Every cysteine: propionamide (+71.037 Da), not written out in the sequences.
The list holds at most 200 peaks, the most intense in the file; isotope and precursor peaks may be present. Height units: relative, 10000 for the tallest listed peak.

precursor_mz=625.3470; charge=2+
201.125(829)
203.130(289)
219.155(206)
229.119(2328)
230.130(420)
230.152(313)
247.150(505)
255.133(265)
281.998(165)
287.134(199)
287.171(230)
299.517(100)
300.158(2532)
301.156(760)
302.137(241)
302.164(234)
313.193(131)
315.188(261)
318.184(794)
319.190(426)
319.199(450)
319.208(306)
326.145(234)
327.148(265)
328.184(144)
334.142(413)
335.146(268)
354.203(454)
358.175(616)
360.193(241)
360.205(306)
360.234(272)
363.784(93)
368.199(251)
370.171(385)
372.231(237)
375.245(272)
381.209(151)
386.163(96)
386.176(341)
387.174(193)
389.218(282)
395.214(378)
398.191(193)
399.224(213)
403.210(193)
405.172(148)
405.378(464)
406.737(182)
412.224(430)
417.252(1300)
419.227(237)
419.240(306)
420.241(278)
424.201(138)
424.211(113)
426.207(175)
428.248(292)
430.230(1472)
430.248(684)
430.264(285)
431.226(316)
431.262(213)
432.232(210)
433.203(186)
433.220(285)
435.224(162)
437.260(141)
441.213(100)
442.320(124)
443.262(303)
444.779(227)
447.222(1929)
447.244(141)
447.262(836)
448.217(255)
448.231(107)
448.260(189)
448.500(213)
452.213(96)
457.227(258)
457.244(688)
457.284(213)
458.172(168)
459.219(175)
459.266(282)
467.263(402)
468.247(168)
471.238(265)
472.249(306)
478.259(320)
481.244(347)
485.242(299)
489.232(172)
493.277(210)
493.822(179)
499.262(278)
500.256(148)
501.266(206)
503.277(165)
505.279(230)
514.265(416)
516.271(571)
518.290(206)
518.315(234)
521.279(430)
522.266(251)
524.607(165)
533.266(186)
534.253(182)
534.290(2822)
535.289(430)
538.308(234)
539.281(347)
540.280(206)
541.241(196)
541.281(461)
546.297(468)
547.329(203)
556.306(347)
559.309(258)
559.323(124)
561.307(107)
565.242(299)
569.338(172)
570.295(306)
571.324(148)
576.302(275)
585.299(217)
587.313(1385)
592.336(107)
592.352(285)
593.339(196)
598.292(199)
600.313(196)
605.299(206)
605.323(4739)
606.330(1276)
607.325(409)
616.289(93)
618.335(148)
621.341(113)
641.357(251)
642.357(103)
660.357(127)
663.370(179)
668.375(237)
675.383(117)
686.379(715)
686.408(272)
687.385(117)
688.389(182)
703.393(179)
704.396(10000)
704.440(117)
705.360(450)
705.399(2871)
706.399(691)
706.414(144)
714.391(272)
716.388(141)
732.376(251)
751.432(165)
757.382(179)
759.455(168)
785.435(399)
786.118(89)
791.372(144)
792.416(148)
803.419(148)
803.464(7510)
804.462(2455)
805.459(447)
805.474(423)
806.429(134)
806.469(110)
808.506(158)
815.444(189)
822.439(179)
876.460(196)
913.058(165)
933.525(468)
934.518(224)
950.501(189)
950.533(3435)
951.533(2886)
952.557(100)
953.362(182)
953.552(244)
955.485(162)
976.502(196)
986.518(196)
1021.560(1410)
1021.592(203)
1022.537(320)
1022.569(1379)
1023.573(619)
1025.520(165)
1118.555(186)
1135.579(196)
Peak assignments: y3 +ATK (319.199), y4 +Q (447.262), y5 +S (534.290), y6 +A (605.323), y7 +V (704.396), y8 +V (803.464), y9 +F (950.533), y10 +A (1021.560), b2 +DL (229.119), b3 +A (300.158), b4 +F (447.222), b5 +V (546.297), b7 +VA (716.388), b8 +S (803.419), y2-H2O (230.152), y4-NH3 (430.230), y5-H2O (516.271), y6-H2O (587.313), y7-H2O (686.379), y9-NH3 (933.525), y9-NH3^2 (467.263), y11-NH3^2 (559.309), b8-H2O (785.435), a2 (201.125), a4 (419.227), ASQ internal (287.134), AFV internal (318.184), ASQA internal (358.175), AFVV internal (417.252), y5+i (535.289), y6+i (606.330), y7-H2O+i (687.385), y7+i (705.399), y7+2i (706.399), y8+i (804.462), y8+2i (805.459), y8+3i (806.469), y9+i (951.533), y10+i (1022.569), y10+2i (1023.573)
Rank 1: DLAFVVASQATK, probability 0.99
Modified residues: none; Chemical formula: C56H92N14O18; Calculated mass: 1248.6714 Da; Mass error: +6.4 ppm; Share of listed intensity explained: 62%; Organism: Homo sapiens; Precursor neutral mass: 1248.679 Da; Specificity: one end was not made by the enzyme; Order not fixed by the main ion series: D1-L2, A10-K12

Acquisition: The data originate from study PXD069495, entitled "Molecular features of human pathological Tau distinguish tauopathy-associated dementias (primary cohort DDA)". Organism: Homo sapiens. Sample details: material: cerebral cortex; clinical group: Alzheimer disease; extract: sarkosyl-insoluble fraction. Digestion of the proteins employed trypsin. Which instrument? timsTOF Pro.